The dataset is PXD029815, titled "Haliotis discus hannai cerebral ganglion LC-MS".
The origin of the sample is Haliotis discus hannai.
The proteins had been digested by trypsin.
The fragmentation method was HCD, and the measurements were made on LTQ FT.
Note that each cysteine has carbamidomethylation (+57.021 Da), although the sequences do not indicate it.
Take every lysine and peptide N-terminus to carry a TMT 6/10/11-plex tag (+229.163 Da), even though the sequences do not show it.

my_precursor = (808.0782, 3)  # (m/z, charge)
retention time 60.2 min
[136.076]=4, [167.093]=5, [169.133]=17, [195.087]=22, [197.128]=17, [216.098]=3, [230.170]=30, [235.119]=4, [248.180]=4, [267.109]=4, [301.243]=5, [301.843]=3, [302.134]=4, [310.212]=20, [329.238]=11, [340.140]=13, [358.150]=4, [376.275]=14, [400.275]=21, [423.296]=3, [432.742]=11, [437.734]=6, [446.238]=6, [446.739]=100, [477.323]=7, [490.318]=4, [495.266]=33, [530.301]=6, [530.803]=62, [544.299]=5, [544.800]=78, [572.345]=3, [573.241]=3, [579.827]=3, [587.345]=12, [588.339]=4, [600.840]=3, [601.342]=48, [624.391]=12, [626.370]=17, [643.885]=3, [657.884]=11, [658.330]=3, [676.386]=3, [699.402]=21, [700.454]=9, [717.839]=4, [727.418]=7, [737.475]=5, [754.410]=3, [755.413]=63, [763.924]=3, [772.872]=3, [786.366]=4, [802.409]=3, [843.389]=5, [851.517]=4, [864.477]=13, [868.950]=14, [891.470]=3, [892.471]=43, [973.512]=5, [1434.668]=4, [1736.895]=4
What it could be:
* PMRPFDSEMNHNIFTK: 0.85
Mods: only the fixed ones | Monoisotopic mass: 2421.2339 Da | Error: -8.7 ppm | Backbone bonds with an ion: 7 of 15
Identified fragments: 230.17 intact tag, 376.28 y1, 477.32 y2, 624.39 y3, 717.84 b10²⁺, 737.48 y4, 786.37 b11²⁺, 802.41 precursor-NH3³⁺, 843.39 b12²⁺, 851.52 y5, 973.51 b6, 1434.67 b10